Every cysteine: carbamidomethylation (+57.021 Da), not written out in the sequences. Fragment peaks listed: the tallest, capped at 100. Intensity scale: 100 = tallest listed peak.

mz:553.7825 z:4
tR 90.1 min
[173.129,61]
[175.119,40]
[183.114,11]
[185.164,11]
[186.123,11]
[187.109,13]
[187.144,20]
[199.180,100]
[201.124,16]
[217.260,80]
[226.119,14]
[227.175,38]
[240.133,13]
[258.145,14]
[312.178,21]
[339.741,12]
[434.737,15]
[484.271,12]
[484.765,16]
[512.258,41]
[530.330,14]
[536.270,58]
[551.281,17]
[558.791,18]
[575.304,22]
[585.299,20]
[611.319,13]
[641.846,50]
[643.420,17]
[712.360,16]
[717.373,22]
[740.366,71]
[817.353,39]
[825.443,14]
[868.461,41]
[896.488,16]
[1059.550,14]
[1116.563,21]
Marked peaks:
y1	175.119
b2-H2O	226.119
y2	312.178
y7^2	434.737
y8^2	484.271
y4	512.258
y10^2	585.299
y5	611.319
y11^2	641.846
y6	740.366
b7	817.353
y7	868.461
Call: DKDLSEELLSDVKEVAEHR
Confidence: secure
Mass error: -0.5 ppm; Explained intensity: 36%; Protein: Anthranilate synthase component 1 (trpE, A0AAX1K1B5); Location: 285-303; Organism: Streptococcus mutans; Order not fixed by the main ion series: D1-E7, S10-D11, A16-E17
Apparently also in the isolation window: LIFGIGYALHDAIEK/3 at m/z 553.97, with b2 227.175, y5 575.304, y6 712.360, y7 825.443, y8 896.488, y9 1059.550, y10 1116.563

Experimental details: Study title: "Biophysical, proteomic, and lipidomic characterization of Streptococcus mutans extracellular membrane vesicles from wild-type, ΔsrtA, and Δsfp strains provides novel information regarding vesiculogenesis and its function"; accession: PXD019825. The sample derives from Streptococcus mutans serotype C. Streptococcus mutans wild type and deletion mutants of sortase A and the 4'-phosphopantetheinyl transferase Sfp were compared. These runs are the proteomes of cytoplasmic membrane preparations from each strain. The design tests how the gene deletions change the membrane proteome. Sample details: material: cytoplasmic membrane; medium: Terleckyj defined medium; genotype: srtA deletion. Cleaved with trypsin. Acquired on Q Exactive HF.